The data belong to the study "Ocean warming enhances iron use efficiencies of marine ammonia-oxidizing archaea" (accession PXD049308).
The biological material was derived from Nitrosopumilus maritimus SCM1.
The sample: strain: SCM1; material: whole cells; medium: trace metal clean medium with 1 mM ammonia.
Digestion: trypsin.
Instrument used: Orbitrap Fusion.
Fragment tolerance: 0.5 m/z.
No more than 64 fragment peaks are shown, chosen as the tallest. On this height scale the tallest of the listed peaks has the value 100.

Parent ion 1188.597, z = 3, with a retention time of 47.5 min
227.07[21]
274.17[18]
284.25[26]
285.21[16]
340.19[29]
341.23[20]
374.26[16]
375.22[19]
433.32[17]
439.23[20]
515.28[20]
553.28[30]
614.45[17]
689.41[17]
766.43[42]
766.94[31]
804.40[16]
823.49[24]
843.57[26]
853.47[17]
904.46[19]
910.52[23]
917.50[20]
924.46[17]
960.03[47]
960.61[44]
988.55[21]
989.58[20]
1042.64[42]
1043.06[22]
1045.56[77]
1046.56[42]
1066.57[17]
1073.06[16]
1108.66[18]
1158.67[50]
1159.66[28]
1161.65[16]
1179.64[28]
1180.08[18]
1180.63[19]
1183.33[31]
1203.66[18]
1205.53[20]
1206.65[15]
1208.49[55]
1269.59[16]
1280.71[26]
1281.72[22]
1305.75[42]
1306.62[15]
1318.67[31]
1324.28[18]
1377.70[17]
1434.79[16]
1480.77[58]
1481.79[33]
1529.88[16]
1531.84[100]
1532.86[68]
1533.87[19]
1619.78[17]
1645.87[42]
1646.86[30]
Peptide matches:
  LSGADAVESVHLTAEPQNVNPEFIGALDEYLHK | 99%
Elemental formula: C158H243N41O53; Precursor neutral mass: 3562.769 Da
Fragment assignments: 284.25 -> y2; 515.28 -> b6; 614.45 -> b7; 689.41 -> y5; 766.43 -> y13^2; 804.40 -> y6; 823.49 -> y14^2; 853.47 -> b17^2; 910.52 -> b18^2; 917.50 -> y7; 960.03 -> b19^2; 988.55 -> y8; 1042.64 -> y18^2; 1045.56 -> y9; 1046.56 -> y9 M+1; 1066.57 -> b11; 1158.67 -> y10; 1159.66 -> y10 M+1; 1161.65 -> b12-H2O; 1179.64 -> b12; 1203.66 -> b23^2; 1280.71 -> b13; 1281.72 -> b13 M+1; 1305.75 -> y11; 1306.62 -> y11 M+1; 1324.28 -> b26^2; 1434.79 -> y12; 1480.77 -> b15; 1481.79 -> b15 M+1; 1531.84 -> y13; 1532.86 -> y13 M+1; 1645.87 -> y14; 1646.86 -> y14 M+1